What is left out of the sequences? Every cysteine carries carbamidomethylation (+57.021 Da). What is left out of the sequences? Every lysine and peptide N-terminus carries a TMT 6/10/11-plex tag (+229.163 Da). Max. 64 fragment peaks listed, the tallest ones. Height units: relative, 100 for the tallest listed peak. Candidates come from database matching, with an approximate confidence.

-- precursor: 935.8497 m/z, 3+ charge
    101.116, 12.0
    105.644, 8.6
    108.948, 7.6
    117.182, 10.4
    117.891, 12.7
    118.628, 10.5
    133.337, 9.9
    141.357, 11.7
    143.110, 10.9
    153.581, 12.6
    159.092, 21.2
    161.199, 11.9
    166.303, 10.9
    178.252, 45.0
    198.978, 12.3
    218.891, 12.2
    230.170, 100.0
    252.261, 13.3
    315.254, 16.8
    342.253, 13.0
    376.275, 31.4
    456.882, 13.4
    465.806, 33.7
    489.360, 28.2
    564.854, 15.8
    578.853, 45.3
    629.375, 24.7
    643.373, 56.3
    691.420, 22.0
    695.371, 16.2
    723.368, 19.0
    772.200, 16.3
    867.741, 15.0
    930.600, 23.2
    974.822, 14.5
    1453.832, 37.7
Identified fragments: 230.170 (cleaved tag), 376.275 (y1+), 465.806 (b4++), 489.360 (y2+), 578.853 (b6++), 643.373 (b7++), 691.420 (y4+), 930.600 (b4+), 1453.832 (b9-H2O+)
Potential peptides:
#1 LKTEPEEVSIEDSAQSDLK (0.90)
Modified residues: only the fixed ones
Monoisotopic mass: 2804.5264 Da
Precursor error: +0.3 ppm
Explained intensity: 49%
Bonds covered: 6 of 18
Source protein: Gamma-interferon-inducible protein 16 (IFI16, Q16666)
Neutral mass: 2804.527 Da

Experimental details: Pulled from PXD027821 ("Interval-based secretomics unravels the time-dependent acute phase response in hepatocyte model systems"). Sample species: Homo sapiens. Recorded for this sample: material: secretome (cell culture supernatant). Peptides were generated by digestion with trypsin. Acquisition instrument: Q Exactive.